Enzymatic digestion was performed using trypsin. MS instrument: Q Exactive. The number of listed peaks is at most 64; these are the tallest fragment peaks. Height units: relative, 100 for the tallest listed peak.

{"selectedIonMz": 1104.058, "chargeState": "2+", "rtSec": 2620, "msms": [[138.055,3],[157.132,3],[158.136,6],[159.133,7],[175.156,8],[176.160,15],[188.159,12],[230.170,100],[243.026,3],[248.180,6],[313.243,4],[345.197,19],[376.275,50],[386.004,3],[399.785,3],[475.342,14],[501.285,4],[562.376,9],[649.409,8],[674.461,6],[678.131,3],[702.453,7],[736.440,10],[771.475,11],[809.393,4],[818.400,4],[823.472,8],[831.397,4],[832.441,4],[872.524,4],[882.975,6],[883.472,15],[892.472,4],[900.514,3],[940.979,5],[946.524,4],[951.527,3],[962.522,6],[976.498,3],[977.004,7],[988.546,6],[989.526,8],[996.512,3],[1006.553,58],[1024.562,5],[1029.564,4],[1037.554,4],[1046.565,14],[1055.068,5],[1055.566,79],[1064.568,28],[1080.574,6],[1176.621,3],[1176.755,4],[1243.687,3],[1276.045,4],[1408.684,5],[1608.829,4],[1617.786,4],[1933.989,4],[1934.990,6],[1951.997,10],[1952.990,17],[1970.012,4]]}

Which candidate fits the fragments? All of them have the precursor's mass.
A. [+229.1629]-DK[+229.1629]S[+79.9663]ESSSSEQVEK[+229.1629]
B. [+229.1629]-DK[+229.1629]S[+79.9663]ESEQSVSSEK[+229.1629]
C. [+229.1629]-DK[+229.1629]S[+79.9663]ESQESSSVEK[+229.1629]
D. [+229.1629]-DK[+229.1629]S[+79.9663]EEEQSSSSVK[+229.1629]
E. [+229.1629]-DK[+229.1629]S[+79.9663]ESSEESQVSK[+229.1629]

[+229.1629]-DK[+229.1629]S[+79.9663]EEEQSSSSVK[+229.1629], option D. Totals of matched b and y ions: 3 for A, 3 for B, 3 for C, 10 for D and 4 for E.

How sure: 99%
Identified fragments: [(230.170, "whole tag"), (345.197, "b1"), (376.275, "y1"), (475.342, "y2"), (562.376, "y3"), (649.409, "y4"), (674.461, "a2"), (702.453, "b2"), (736.440, "y5"), (771.475, "b3-H3PO4"), (823.472, "y6"), (882.975, "y12-H3PO4^2"), (900.514, "b4-H3PO4"), (951.527, "y7"), (1029.564, "b5-H3PO4"), (1055.068, "parent-H3PO4^2"), (1080.574, "y8")]